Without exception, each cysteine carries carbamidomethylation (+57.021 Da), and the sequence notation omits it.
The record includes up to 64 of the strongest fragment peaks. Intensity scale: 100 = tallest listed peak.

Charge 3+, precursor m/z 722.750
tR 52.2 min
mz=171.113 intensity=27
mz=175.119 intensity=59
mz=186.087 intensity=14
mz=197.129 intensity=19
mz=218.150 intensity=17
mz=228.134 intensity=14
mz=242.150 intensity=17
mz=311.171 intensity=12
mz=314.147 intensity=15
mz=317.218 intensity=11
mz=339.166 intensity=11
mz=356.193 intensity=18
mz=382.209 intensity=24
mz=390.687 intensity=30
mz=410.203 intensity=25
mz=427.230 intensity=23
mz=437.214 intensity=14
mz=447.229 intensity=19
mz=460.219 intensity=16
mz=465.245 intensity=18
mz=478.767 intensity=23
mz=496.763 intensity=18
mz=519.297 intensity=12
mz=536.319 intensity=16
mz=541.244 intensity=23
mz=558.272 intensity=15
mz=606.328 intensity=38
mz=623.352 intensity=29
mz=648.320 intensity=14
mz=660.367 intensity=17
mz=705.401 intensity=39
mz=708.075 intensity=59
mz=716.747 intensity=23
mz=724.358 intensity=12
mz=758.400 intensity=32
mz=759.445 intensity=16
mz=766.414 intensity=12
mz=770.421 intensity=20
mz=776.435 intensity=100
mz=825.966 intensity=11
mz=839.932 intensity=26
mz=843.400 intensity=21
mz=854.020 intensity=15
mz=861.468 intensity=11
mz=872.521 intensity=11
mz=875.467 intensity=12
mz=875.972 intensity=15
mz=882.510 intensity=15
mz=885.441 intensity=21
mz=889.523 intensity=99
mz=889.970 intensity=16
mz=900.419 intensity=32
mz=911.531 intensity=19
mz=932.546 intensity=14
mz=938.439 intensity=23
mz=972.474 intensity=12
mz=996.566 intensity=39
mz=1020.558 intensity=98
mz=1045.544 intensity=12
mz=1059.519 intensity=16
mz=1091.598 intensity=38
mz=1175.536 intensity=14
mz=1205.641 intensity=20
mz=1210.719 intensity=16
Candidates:
- TSRDNLLRPLQIVSGIVER	99%
Modified residues: none | Theoretical neutral mass: 2165.2280 Da | Intensity explained: 17% | Cleavages seen: 8 of 18 | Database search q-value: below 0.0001 | Protein match: Beta sliding clamp (dnaN, Q0KFR7) | Position in protein: 6-24
Peaks accounted for:
mz=171.113 intensity=27 ann=n/a
mz=175.119 intensity=59 ann=y1
mz=186.087 intensity=14 ann=n/a
mz=197.129 intensity=19 ann=n/a
mz=218.150 intensity=17 ann=n/a
mz=228.134 intensity=14 ann=n/a
mz=242.150 intensity=17 ann=n/a
mz=311.171 intensity=12 ann=n/a
mz=314.147 intensity=15 ann=n/a
mz=317.218 intensity=11 ann=n/a
mz=339.166 intensity=11 ann=n/a
mz=356.193 intensity=18 ann=n/a
mz=382.209 intensity=24 ann=n/a
mz=390.687 intensity=30 ann=n/a
mz=410.203 intensity=25 ann=n/a
mz=427.230 intensity=23 ann=n/a
mz=437.214 intensity=14 ann=n/a
mz=447.229 intensity=19 ann=n/a
mz=460.219 intensity=16 ann=b4
mz=465.245 intensity=18 ann=n/a
mz=478.767 intensity=23 ann=b8(2+)
mz=496.763 intensity=18 ann=n/a
mz=519.297 intensity=12 ann=n/a
mz=536.319 intensity=16 ann=n/a
mz=541.244 intensity=23 ann=n/a
mz=558.272 intensity=15 ann=n/a
mz=606.328 intensity=38 ann=n/a
mz=623.352 intensity=29 ann=n/a
mz=648.320 intensity=14 ann=n/a
mz=660.367 intensity=17 ann=y6
mz=705.401 intensity=39 ann=n/a
mz=708.075 intensity=59 ann=n/a
mz=716.747 intensity=23 ann=prec-H2O(3+)
mz=724.358 intensity=12 ann=n/a
mz=758.400 intensity=32 ann=n/a
mz=759.445 intensity=16 ann=n/a
mz=766.414 intensity=12 ann=n/a
mz=770.421 intensity=20 ann=n/a
mz=776.435 intensity=100 ann=n/a
mz=825.966 intensity=11 ann=b15(2+)
mz=839.932 intensity=26 ann=n/a
mz=843.400 intensity=21 ann=n/a
mz=854.020 intensity=15 ann=y15(2+)
mz=861.468 intensity=11 ann=n/a
mz=872.521 intensity=11 ann=y8
mz=875.467 intensity=12 ann=n/a
mz=875.972 intensity=15 ann=n/a
mz=882.510 intensity=15 ann=b16(2+)
mz=885.441 intensity=21 ann=n/a
mz=889.523 intensity=99 ann=n/a
mz=889.970 intensity=16 ann=n/a
mz=900.419 intensity=32 ann=n/a
mz=911.531 intensity=19 ann=y16(2+)
mz=932.546 intensity=14 ann=n/a
mz=938.439 intensity=23 ann=n/a
mz=972.474 intensity=12 ann=n/a
mz=996.566 intensity=39 ann=b18(2+)
mz=1020.558 intensity=98 ann=n/a
mz=1045.544 intensity=12 ann=n/a
mz=1059.519 intensity=16 ann=n/a
mz=1091.598 intensity=38 ann=n/a
mz=1175.536 intensity=14 ann=n/a
mz=1205.641 intensity=20 ann=n/a
mz=1210.719 intensity=16 ann=y11

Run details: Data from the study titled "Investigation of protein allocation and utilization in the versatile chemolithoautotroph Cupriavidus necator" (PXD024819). The biological source of the sample is Cupriavidus necator H16. Recorded for this sample: strain: H16 (DSM 428); genome: GCA_000009285.2; material: whole cells; setting: chemostat steady state; medium: minimal medium, ammonium limitation (fructose carbon source); dilution rate: 0.20 per hour. Digestion enzyme: trypsin. Instrument = Q Exactive HF; fragmentation = HCD.